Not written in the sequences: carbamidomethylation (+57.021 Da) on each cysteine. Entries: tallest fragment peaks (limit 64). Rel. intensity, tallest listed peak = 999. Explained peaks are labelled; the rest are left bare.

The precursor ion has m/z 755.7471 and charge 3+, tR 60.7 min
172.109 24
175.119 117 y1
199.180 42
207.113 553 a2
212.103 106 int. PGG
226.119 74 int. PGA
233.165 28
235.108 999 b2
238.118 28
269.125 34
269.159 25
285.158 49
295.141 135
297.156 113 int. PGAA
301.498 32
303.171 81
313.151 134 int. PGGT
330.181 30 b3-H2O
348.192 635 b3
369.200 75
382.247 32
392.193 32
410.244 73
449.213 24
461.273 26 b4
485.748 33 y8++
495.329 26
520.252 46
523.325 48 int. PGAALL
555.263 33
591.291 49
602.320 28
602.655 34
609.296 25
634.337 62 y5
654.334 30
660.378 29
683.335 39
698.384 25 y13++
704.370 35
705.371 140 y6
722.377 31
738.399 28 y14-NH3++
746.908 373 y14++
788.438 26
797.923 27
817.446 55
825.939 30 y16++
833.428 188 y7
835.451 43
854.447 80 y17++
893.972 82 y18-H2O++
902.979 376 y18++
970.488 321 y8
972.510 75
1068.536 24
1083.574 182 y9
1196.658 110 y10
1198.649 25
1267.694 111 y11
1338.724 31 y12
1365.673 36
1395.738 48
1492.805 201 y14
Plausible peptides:
#1 SFILPGGTPGAALLHQACTVVR: confident
Theoretical neutral mass: 2264.2100 Da
Error: +4.2 ppm
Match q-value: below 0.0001
Source protein: Corrinoid adenosyltransferase (OGH68_25115, A0ABY6IBN4)
Protein positions: 115-136
Protein's organism: Streptomyces peucetius
Observed mass: 2264.219 Da

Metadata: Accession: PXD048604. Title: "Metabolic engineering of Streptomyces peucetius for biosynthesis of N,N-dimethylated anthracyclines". organism=Streptomyces peucetius subsp. caesius. Digested with trypsin. Precursors were fragmented using HCD; instrument: Q Exactive HF.